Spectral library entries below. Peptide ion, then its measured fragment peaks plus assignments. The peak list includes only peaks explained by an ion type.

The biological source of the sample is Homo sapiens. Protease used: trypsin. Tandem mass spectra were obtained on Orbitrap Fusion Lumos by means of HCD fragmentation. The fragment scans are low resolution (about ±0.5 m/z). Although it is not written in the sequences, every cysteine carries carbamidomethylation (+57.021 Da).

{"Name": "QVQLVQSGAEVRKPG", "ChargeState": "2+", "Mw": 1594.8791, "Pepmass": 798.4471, "msms": {"1127.5": [100, "y11"], "1028.5": [97, "y10"], "339.1": [91, "b3-NH3"], "1029.4": [65, "y10 M+1"], "900.5": [63, "y9"], "1128.6": [62, "y11 M+1"], "1240.6": [59, "y12"], "452.2": [45, "b4-NH3"], "1241.7": [38, "y12 M+1"], "457.3": [27, "y4"], "440.3": [26, "y4-NH3"], "813.4": [26, "y8"], "211.1": [25, "b2-NH3"], "840.3": [25, "b8"], "901.5": [24, "y9 M+1"]}}
Est. probability: 0.98